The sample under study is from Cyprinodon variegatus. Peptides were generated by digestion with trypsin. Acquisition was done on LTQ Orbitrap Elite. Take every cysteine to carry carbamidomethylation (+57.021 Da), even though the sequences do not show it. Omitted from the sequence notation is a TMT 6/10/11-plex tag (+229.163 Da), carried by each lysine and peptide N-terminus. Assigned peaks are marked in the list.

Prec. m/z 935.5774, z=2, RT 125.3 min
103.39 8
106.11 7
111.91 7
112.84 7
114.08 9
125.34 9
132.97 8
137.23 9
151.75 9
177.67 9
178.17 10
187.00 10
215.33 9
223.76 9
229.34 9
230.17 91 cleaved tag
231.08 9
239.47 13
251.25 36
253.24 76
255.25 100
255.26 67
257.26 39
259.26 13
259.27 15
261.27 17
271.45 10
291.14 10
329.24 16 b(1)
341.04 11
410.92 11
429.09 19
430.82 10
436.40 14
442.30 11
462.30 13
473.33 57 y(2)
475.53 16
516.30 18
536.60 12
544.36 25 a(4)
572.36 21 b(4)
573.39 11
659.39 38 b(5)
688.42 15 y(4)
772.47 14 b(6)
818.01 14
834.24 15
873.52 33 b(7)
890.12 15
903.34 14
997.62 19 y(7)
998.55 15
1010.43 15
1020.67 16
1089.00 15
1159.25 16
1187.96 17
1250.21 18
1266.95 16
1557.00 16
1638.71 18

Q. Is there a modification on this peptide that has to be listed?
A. No.

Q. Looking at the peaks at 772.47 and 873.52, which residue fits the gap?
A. The two peaks differ by 101.05; this matches threonine (T), residue mass 101.05.

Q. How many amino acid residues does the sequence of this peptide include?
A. 14 residues long.

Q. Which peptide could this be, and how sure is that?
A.
  VGSVSITPVLTNPK - 0.99

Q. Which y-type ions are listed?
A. y2, y4 and y7.

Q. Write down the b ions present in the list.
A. b1, b4, b5, b6 and b7.